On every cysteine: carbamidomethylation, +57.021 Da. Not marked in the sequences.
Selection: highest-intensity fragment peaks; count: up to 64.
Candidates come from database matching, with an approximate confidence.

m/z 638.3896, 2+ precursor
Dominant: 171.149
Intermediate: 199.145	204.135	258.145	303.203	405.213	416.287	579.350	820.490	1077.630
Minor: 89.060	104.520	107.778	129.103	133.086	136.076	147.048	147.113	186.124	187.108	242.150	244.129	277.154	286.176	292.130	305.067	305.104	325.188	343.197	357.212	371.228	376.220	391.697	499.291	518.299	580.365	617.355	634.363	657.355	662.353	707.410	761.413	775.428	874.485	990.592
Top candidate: VVSGILQYLVGK (confidence 0.99)
Molecular formula: C60H102N14O16
Precursor mass error: +3.8 ppm
Intensity explained: 86%
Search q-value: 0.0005
Taxon: Sordaria macrospora
Precursor neutral mass: 1274.765 Da
Residues whose order the peaks leave open: none
Interpreted peaks:
| m/z | ion |
|---|---|
| 129.103 | y1-H2O |
| 136.076 | imm. Y |
| 147.113 | y1 |
| 171.149 | a2 |
| 186.124 | y2-H2O |
| 187.108 | y2-NH3 |
| 199.145 | b2 |
| 204.135 | y2 |
| 242.150 | internal LQ |
| 244.129 | internal VSG |
| 258.145 | internal SGI |
| 277.154 | internal YL |
| 286.176 | b3 |
| 292.130 | internal QY |
| 303.203 | y3 |
| 325.188 | b4-H2O |
| 343.197 | b4 |
| 357.212 | internal VSGI |
| 371.228 | internal SGIL |
| 376.220 | internal YLV |
| 405.213 | internal LQY |
| 416.287 | y4 |
| 518.299 | internal ILQY |
| 579.350 | y5 |
| 707.410 | y6 |
| 820.490 | y7 |
| 990.592 | y9 |
| 1077.630 | y10 |

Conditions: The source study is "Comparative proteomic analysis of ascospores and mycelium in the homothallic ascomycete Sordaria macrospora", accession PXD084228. The material is from Sordaria macrospora. enzyme=trypsin. Spectra were acquired by HCD fragmentation; the instrument was Q Exactive HF.